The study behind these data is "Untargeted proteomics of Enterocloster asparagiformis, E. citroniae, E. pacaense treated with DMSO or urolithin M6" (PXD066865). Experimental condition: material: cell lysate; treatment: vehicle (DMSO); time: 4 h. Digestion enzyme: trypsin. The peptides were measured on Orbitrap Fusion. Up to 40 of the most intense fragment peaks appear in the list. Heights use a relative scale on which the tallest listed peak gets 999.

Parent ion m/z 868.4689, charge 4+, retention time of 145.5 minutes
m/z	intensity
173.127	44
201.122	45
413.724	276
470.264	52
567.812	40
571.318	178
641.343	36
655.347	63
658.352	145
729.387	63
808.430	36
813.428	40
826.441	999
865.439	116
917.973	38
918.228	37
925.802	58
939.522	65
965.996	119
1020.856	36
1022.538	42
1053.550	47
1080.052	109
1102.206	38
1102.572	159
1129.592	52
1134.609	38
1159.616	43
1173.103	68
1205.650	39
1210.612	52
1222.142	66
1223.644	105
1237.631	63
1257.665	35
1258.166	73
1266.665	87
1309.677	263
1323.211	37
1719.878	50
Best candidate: not identified